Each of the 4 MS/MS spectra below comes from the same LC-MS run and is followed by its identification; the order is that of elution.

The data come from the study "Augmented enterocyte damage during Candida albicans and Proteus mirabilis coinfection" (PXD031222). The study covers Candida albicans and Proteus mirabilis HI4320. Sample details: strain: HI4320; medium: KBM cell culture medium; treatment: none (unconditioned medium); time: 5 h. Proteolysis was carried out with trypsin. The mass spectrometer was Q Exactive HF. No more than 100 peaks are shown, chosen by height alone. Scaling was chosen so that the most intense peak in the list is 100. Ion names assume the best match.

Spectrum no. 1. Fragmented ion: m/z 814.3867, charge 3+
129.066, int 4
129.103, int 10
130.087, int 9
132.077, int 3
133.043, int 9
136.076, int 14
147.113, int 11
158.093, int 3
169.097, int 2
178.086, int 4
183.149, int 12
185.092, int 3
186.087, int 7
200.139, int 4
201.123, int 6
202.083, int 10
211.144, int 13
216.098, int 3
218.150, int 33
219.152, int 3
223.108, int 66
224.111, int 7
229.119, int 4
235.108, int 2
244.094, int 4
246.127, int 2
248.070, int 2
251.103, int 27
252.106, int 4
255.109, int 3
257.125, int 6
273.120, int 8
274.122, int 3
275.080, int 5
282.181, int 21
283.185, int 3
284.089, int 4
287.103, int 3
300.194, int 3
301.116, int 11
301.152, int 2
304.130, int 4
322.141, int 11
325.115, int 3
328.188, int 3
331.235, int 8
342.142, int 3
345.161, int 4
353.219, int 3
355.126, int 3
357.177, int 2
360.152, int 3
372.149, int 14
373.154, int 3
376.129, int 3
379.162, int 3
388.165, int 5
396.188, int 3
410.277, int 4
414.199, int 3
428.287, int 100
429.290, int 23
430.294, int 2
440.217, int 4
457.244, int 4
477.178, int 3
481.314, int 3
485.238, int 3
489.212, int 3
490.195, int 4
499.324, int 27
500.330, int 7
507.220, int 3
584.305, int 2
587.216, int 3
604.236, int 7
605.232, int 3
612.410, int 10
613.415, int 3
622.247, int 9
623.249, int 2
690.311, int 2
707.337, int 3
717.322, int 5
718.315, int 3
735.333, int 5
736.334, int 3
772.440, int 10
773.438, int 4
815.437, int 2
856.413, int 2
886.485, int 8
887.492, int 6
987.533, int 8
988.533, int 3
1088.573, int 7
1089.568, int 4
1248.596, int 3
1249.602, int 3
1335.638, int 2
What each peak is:
  129.07 internal AG
  129.10 y(1)-H2O
  130.09 y(1)-NH3
  133.04 imm(C(cam))
  136.08 imm(Y)
  147.11 y(1)
  158.09 internal GQ-CO
  169.10 internal AP
  183.15 internal PL-CO
  186.09 internal GQ
  200.14 y(2)-H2O
  201.12 y(2)-NH3
  202.08 internal SN
  211.14 internal PL
  216.10 internal TN
  218.15 y(2)
  219.15 y(2) 13C
  223.11 a(2)
  224.11 a(2) 13C
  229.12 internal DI
  235.11 internal YA
  244.09 internal QD
  246.13 internal C[Carbamidomethyl]L-CO
  248.07 internal SC[Carbamidomethyl]
  251.10 b(2)
  252.11 b(2) 13C
  255.11 internal SNA-H2O
  257.13 internal AGQ
  273.12 internal SNA
  274.12 internal C[Carbamidomethyl]L
  275.08 internal NC[Carbamidomethyl]
  282.18 internal LAP
  283.19 internal LAP 13C
  300.19 internal IVS
  301.12 internal GQD
  301.15 internal VSN
  304.13 b(3)-H2O
  322.14 b(3)
  328.19 internal DIV
  331.24 y(3)
  345.16 internal C[Carbamidomethyl]LA
  353.22 internal APLA
  357.18 internal QDI
  360.15 internal SNAS
  372.15 internal AGQD
  373.15 internal AGQD 13C
  376.13 internal TNC[Carbamidomethyl]
  379.16 b(4)
  388.17 internal NC[Carbamidomethyl]L
  410.28 y(4)-H2O
  414.20 internal GQDI
  428.29 y(4)
  429.29 y(4) 13C
  430.29 y(4) 13C2
  477.18 internal C[Carbamidomethyl]TTN
  489.21 b(5)-H2O
  490.20 b(5)-NH3
  499.32 y(5)
  500.33 y(5) 13C
  507.22 b(5)
  604.24 b(6)-H2O
  612.41 y(6)
  613.42 y(6) 13C
  622.25 b(6)
  623.25 b(6) 13C
  707.34 a(7)
  717.32 b(7)-H2O
  735.33 b(7)
  736.33 b(7) 13C
  772.44 y(7)
  773.44 y(7) 13C
  886.49 y(8)
  887.49 y(8) 13C
  987.53 y(9)
  988.53 y(9) 13C
  1088.57 y(10)
  1089.57 y(10) 13C
  1335.64 y(12)
Hits:
#1 SYAGQDIVSNASC[Carbamidomethyl]TTNC[Carbamidomethyl]LAPLAK	confident, 99%
Mods: carbamidomethylation on C13 and carbamidomethylation on C17
Precursor neutral mass: 2440.138 Da

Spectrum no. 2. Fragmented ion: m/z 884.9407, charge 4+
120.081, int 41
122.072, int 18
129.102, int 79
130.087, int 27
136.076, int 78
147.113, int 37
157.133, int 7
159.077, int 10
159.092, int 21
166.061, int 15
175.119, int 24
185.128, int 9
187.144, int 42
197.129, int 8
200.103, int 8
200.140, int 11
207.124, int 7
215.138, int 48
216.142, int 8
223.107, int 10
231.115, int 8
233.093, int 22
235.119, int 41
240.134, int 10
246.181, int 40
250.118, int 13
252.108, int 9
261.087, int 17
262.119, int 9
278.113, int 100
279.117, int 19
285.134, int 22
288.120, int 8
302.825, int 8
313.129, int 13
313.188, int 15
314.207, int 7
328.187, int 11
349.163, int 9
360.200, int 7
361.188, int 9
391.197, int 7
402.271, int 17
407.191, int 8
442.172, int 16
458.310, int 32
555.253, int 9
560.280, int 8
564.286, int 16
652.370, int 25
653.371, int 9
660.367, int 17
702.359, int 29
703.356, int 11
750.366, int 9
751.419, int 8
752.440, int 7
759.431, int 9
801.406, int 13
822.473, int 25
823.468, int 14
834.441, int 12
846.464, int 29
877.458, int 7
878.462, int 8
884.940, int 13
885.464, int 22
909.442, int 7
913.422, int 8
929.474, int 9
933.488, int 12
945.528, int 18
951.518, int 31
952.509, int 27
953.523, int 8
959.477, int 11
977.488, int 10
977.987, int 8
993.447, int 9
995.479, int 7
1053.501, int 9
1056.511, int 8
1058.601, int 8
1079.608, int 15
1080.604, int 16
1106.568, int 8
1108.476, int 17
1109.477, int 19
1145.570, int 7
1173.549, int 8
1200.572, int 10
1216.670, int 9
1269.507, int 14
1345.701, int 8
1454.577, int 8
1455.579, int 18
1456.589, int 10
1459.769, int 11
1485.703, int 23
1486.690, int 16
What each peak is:
  120.08 imm(F)
  129.10 y(1)-H2O
  130.09 y(1)-NH3
  136.08 imm(Y)
  147.11 y(1)
  246.18 y(2)
  250.12 a(2)
  252.11 internal HGG
  261.09 b(2)-NH3
  278.11 b(2)
  279.12 b(2) 13C
  288.12 internal SAE
  349.16 internal PHN
  361.19 internal NFV
  391.20 b(3)
  402.27 y(4)
  407.19 internal VSYG
  652.37 y(6)
  653.37 y(6) 13C
  822.47 y(8)
  884.94 p++++
  951.52 y(9)
  977.49 y(20)++
  977.99 y(20)++ 13C
  1053.50 b(9)
  1079.61 y(10)
  1080.60 y(10) 13C
  1200.57 b(10)
Hits:
#1 YNLPHNSLNFVFHGGSGSSAEEIKEAVSYGVVK	fairly confident, 90%
Mods: none
Precursor neutral mass: 3535.734 Da
Probably mixed in: IAQFNVVSEAHNEGTIVSVSDGIIR [z=3] - y(1) 175.12, b(2) 185.13, b(3) 313.19, y(4) 458.31, y(6) 660.37, y(7) 759.43, y(8) 846.46, y(14) 1459.77

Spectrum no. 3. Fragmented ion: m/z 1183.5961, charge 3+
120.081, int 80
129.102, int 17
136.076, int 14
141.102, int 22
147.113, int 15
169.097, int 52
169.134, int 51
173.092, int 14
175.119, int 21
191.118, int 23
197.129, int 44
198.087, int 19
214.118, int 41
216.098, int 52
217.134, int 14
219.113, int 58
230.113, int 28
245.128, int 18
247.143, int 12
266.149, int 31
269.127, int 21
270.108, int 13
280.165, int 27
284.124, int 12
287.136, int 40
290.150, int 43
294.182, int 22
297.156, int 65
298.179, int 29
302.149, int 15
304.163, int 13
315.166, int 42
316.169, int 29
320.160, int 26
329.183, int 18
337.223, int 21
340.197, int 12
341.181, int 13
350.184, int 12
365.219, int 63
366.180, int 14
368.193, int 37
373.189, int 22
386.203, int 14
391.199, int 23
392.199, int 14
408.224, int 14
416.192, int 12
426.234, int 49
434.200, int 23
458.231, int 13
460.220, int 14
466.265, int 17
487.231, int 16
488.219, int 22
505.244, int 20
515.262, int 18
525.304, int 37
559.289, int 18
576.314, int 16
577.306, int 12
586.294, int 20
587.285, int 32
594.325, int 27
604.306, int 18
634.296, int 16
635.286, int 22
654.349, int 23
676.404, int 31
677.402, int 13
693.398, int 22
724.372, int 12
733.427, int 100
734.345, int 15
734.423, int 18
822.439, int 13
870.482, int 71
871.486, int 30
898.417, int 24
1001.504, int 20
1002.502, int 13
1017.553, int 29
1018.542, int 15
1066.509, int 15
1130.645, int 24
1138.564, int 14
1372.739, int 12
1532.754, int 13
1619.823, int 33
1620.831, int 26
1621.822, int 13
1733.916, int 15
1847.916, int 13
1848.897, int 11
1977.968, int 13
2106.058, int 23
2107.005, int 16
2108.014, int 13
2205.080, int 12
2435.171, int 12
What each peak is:
  120.08 imm(F)
  129.10 y(1)-H2O
  147.11 y(1)
  214.12 b(2)
  266.15 internal PAP
  287.14 internal NTA
  290.15 internal AFA
  294.18 y(2)
  297.16 b(3)-H2O
  302.15 internal TAF-H2O
  315.17 b(3)
  320.16 internal TAF
  329.18 internal VTQ
  365.22 y(3)
  366.18 internal FAF
  368.19 b(4)-H2O
  386.20 b(4)
  391.20 internal TAFA
  426.23 internal PVTQ
  434.20 internal NTAF
  466.27 internal PAPVT
  515.26 b(5)-H2O
  525.30 internal PVTQV
  576.31 a(6)
  586.29 b(6)-H2O
  587.29 b(6)-NH3
  594.33 internal PAPVTQ
  604.31 b(6)
  654.35 internal PVTQVE
  676.40 y(6)
  677.40 y(6) 13C
  733.43 y(7)
  734.35 b(7)-NH3
  870.48 y(8)
  871.49 y(8) 13C
  1017.55 y(9)
  1130.65 y(10)
  1372.74 y(12)
  1619.82 y(14)
  1620.83 y(14) 13C
  1621.82 y(14) 13C2
  1847.92 y(16)
  2106.06 y(18)
  2205.08 y(19)
Hits:
#1 VNTAFAFPAPVTQVEEDISC[Carbamidomethyl]LELFHGPTLAFK	confident, 98%
Mods: carbamidomethylation on C20
Precursor neutral mass: 3547.766 Da

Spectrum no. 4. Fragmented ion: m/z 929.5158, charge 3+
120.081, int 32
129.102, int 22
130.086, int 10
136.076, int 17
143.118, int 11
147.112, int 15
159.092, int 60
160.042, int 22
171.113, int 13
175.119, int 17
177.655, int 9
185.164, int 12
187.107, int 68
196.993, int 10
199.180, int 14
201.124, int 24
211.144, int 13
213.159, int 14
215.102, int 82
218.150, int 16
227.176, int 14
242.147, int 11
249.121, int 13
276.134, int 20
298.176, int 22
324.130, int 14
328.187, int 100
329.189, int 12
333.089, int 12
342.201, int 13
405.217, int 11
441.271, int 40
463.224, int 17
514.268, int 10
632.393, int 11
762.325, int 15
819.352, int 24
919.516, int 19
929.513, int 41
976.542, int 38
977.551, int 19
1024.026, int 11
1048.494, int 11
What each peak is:
  129.10 y(1)-H2O
  130.09 y(1)-NH3
  143.12 internal LG-CO
  147.11 y(1)
  171.11 internal LG
  185.16 internal VL-CO
  187.11 a(2)
  199.18 internal LL-CO
  201.12 y(2)-NH3
  211.14 internal PL
  213.16 internal VL
  215.10 b(2)
  218.15 y(2)
  227.18 internal LL
  298.18 internal VTP
  328.19 b(3)
  329.19 b(3) 13C
  342.20 internal LLD
  441.27 b(4)
  632.39 y(6)
  919.52 y(9)
  929.51 p+++
  976.54 y(10)
  977.55 y(10) 13C
Hits:
#1 DVLLLDVTPLSLGIETMGGVMTSLIAK	fairly confident, 90%
Mods: none
Precursor neutral mass: 2785.526 Da